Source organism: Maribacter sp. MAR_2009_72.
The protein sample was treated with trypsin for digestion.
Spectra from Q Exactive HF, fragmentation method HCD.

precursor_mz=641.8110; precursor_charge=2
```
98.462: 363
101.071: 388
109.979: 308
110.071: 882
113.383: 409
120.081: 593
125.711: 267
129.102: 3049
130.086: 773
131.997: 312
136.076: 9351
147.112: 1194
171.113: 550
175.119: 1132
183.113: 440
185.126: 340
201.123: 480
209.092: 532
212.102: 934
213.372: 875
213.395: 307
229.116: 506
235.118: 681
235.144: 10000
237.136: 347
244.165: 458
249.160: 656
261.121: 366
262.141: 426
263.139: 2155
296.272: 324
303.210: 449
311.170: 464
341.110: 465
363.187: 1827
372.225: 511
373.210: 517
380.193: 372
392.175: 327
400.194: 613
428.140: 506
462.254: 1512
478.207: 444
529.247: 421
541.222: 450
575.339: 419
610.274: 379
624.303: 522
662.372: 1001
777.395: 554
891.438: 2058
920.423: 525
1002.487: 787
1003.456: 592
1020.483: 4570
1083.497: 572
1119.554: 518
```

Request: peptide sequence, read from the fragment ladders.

Precursor at m/z 641.8110 and 2+, hence neutral mass 1281.607 Da.

From a start of water plus a proton (19.018), the y ions read from the C-terminal end:
y1 147.112: +128.094 = K
y2 262.141: +115.029 = D
y3 363.187: +101.046 = T
y4 462.254: +99.067 = V
y5 575.339: +113.085 = L/I
y6 662.372: +87.033 = S
y7 777.395: +115.023 = D
y8 891.438: +114.043 = N
y9 1020.483: +129.045 = E
y10 1119.554: +99.071 = V
From the last y ion up to MH+: 163.06 = Y

From a start of one proton (1.007), the b ions read from the N-terminal end:
b2 263.139: +262.132 = possibly V + Y
b3 392.175: +129.036 = E
b(n) 920.423: +528.248 = an unread stretch
MH+ - H2O - last b ion: 344.18 = an unread stretch

The peptide comes out as YVENDSIVTDK, calculated mass 1281.609 Da. The mass differences alone cannot distinguish L from I.

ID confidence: 99%
Peak labels: 235.14: a2; 136.08: imm(Y); 1020.48: y9; 129.10: y1-18; 263.14: b2; 891.44: y8; 363.19: y3; 462.25: y4; 147.11: y1; 662.37: y6; 1002.49: y9-18; 130.09: y1-17; 1003.46: b9-18; 777.40: y7; 920.42: b8; 1119.55: y10; 229.12: internal VE; 201.12: internal SI; 183.11: internal SI-18; 262.14: y2; 575.34: y5; 380.19: y7-18^2; 392.18: b3